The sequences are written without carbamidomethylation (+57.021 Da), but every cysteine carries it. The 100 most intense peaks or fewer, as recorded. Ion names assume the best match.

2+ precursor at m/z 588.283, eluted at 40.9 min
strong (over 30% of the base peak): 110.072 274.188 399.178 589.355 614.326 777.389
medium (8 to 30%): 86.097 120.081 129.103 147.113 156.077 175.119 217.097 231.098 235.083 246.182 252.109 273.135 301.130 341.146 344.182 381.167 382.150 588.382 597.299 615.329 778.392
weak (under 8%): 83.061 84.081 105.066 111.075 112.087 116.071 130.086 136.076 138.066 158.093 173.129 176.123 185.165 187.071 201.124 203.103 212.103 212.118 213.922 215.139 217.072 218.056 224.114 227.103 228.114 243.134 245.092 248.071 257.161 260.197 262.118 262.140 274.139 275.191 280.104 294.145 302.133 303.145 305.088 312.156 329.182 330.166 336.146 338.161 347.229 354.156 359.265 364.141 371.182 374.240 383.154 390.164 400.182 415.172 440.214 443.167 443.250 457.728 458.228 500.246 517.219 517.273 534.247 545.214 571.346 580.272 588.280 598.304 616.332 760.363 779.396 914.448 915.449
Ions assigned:
y1 +R	175.119
y2 +V	274.188
y4 +NE	517.273
y5 +P	614.326
y6 +Y	777.389
y7 +H	914.448
y7++	457.728
b2 +FN	262.118
b3 +H	399.178
y1-NH3	158.093
y2-NH3	257.161
y4-NH3	500.246
y5-NH3	597.299
y6-NH3	760.363
b2-NH3	245.092
b3-H2O	381.167
b3-NH3	382.150
b4-NH3	545.214
a3	371.182
precursor++	588.280
internal PN	212.103
internal NH-CO	224.114
internal NH	252.109
internal HY-CO	273.135
internal HY	301.130
internal PNE	341.146
internal NHY	415.172
internal PNEV	440.214
H immonium	110.072
R-NH3 immonium	112.087
F immonium	120.081
Y immonium	136.076
H immonium isotope	111.075
y1 isotope	176.123
internal HY-CO isotope	274.139
y2 isotope	275.191
internal HY isotope	302.133
b3-NH3 isotope	383.154
b3 isotope	400.182
y7++ isotope	458.228
y5-NH3 isotope	598.304
y5 isotope	615.329
y5 2nd isotope	616.332
y6 isotope	778.392
y6 2nd isotope	779.396
y7 isotope	915.449
Possible peptides:
1. FNHYPNEVR (prob. 99%)
Backbone bonds with an ion: 6 of 8; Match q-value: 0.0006; Cleavage: one end was not made by the enzyme

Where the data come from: The analysed material came from Staphylococcus aureus. Sample details: strain: SA191REV (sequence type 239); material: cells; medium: LB. The enzyme used for digestion was trypsin. Source instrument: Q Exactive HF.